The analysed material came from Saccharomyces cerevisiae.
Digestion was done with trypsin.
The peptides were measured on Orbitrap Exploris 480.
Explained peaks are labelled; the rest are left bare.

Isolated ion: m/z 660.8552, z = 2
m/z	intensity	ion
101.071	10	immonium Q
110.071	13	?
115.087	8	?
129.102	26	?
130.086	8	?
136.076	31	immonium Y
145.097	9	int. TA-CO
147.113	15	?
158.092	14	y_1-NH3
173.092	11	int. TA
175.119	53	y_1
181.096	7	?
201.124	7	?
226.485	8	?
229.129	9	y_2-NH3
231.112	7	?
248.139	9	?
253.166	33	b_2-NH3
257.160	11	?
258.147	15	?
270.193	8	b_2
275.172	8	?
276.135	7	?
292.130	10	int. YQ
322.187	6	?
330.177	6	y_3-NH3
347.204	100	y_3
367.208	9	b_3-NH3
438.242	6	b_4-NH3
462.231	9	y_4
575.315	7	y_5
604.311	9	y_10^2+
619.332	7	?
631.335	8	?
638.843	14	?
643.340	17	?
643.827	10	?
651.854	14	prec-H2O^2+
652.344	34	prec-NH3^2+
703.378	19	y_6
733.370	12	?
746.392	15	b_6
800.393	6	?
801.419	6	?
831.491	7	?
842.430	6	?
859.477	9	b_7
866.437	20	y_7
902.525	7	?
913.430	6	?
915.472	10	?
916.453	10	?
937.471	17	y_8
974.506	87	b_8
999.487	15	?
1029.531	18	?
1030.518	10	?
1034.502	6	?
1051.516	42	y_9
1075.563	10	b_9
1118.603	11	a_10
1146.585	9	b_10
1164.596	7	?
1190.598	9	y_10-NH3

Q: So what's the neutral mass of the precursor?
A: The value is 1319.696 Da, the product of (m/z − 1.00728) and 2.

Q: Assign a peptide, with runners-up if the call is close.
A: IRNAYQLDTAR (prob. 0.99)